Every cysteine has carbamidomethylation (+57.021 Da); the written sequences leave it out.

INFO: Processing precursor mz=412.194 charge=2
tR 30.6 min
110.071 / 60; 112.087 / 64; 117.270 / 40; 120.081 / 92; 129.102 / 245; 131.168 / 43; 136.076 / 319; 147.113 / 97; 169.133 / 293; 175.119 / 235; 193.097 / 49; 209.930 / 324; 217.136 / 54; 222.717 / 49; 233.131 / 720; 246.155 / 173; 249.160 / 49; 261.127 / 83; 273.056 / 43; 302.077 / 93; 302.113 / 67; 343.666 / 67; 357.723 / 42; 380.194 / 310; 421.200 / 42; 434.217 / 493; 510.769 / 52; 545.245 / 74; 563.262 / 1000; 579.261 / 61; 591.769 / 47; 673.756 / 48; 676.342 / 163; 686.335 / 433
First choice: M[+15.9949]LEGMAR
Chance of being right: 50%
Lower-ranked matches: M[+15.9949]IEGMAR (50%)
Precursor neutral mass: 822.373 Da
Annotation (best match): [(175.119, "y1 +R"), (246.155, "y2 +A"), (434.217, "y4 +GM"), (563.262, "y5 +E"), (676.342, "y6 +L"), (261.127, "b2 +M[+15.9949]L"), (545.245, "y5-H2O"), (233.131, "a2"), (380.194, "parent-CH4SO²⁺"), (112.087, "Imm-R-NH3")]

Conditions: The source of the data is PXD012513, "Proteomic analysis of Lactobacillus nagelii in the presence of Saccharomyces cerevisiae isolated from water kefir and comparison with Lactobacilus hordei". Conditions of this sample: organism: Liquorilactobacillus hordei; strain: TMW 1.1822; material: whole culture cells; treatment: none (single culture); time: 10 hour; medium: water kefir medium. Protein digestion was performed with trypsin. Precursors were fragmented using HCD; instrument: Q Exactive HF.